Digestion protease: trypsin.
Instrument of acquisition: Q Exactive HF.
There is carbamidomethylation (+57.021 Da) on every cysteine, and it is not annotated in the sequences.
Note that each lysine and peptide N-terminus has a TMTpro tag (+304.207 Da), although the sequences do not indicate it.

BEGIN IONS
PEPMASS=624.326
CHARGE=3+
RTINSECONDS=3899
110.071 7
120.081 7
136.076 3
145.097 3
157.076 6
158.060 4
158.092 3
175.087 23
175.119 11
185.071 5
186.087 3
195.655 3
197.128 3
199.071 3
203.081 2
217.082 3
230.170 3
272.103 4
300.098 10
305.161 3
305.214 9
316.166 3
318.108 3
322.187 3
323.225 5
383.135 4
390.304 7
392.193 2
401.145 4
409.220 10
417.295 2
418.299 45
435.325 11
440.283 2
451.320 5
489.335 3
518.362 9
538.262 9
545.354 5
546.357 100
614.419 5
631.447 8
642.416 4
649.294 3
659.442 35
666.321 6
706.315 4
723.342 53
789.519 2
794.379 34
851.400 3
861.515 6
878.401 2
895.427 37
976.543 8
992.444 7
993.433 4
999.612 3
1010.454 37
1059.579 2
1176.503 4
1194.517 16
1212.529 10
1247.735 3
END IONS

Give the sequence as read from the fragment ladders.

The precursor ion (m/z 624.326, charge 3+) has a neutral mass of 1869.956 Da.

The y ions, taken from the C-terminus, build up from water plus a proton (19.018):
y1 175.119: +156.101 = R
y2 322.187: +147.068 = F
y3 409.220: +87.033 = S
y4 538.262: +129.042 = E
y5 666.321: +128.059 = Q
y6 723.342: +57.021 = G
y7 794.379: +71.037 = A
y8 895.427: +101.048 = T
y9 1010.454: +115.027 = D
y? 1212.529: +202.075 = maybe A + M, or D + S; order not shown
Difference between MH+ and the last y ion: 658.43 = residues not identified by this step

Start at 1.007 (a proton) and follow the b series from the N-terminus:
b1 418.299: +417.292 = L/I with the terminal +304.21
b2 546.357: +128.058 = Q
b3 659.442: +113.085 = L/I
b? 861.515: +202.073 = maybe A + M, or D + S; order not shown
b? 976.543: +115.028 = D

What the steps support is LQL(202.073 Da)DTAGQESFR; they leave the rest open. Any L could be I.

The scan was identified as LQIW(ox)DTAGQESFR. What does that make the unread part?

The gap of 202.073 is W(ox), calculated 202.074.
Whole peptide: calculated 1869.955 Da, measured 1869.956.

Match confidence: 0.90
Fragment matches:
120.081: Imm-F
158.092: y1-NH3
175.119: y1
186.087: GQ internal
199.071: DT-H2O internal
217.082: DT internal
305.161: y2-NH3
305.214: intact tag
316.166: IW(ox) internal
318.108: W(ox)D internal
322.187: y2
390.304: a1
392.193: y3-NH3
409.220: y3
418.299: b1
518.362: a2
538.262: y4
546.357: b2
631.447: a3
642.416: b3-NH3
649.294: y5-NH3
659.442: b3
666.321: y5
706.315: y6-NH3
723.342: y6
794.379: y7
861.515: b4
878.401: y8-NH3
895.427: y8
976.543: b5
992.444: y9-H2O
993.433: y9-NH3
1010.454: y9
1059.579: b6-H2O
1194.517: y10-H2O
1212.529: y10